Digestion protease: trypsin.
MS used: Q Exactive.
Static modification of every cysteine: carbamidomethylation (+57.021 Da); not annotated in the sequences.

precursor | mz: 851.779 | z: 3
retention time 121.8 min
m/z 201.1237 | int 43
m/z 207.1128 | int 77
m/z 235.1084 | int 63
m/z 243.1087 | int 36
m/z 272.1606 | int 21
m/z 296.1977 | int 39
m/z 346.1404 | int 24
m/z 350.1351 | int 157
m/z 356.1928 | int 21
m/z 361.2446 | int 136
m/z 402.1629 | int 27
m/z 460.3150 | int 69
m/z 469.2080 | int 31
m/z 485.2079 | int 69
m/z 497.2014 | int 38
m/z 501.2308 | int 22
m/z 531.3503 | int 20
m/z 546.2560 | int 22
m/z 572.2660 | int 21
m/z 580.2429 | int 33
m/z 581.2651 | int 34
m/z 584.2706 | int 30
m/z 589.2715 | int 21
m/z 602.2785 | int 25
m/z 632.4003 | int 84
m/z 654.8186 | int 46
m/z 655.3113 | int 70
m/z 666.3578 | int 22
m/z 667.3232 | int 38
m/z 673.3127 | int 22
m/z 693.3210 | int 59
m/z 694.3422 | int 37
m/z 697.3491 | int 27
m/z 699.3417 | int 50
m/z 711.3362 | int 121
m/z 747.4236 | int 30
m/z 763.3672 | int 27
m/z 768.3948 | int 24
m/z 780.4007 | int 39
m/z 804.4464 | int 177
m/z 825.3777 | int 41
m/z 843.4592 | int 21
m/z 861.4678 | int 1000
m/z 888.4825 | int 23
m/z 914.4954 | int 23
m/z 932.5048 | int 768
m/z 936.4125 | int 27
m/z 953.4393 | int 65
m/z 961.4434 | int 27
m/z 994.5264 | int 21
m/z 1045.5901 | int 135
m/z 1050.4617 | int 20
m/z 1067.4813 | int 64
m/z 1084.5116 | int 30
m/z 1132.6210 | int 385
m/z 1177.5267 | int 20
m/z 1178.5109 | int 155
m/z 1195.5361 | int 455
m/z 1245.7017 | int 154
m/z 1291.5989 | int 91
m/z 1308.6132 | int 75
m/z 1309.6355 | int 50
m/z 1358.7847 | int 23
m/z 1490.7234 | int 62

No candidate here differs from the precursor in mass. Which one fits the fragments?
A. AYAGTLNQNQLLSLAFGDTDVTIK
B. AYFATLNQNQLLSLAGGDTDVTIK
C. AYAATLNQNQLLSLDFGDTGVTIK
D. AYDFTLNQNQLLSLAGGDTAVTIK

The answer is AYDFTLNQNQLLSLAGGDTAVTIK, option D. Matched b and y ions stand at 3 for A, 3 for B, 3 for C and 21 for D.

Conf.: near certain, 99%
Ions assigned: [(361.24, "y_3"), (460.32, "y_4"), (531.35, "y_5"), (632.40, "y_6"), (747.42, "y_7"), (804.45, "y_8"), (861.47, "y_9"), (932.50, "y_10"), (1045.59, "y_11"), (1132.62, "y_12"), (1245.70, "y_13"), (1358.78, "y_14"), (235.11, "b_2"), (350.14, "b_3"), (497.20, "b_4"), (711.34, "b_6"), (825.38, "b_7"), (953.44, "b_8"), (1067.48, "b_9"), (1195.54, "b_10"), (1308.61, "b_11"), (843.46, "y_9-H2O"), (914.50, "y_10-H2O"), (580.24, "b_5-H2O"), (693.32, "b_6-H2O"), (936.41, "b_8-NH3"), (1050.46, "b_9-NH3"), (1177.53, "b_10-H2O"), (1178.51, "b_10-NH3"), (1291.60, "b_11-NH3"), (1490.72, "b_13-H2O"), (207.11, "a_2"), (469.21, "a_4"), (201.12, "LS internal"), (243.11, "NQ internal"), (272.16, "SLA internal"), (356.19, "LNQ internal"), (485.21, "NQNQ internal")]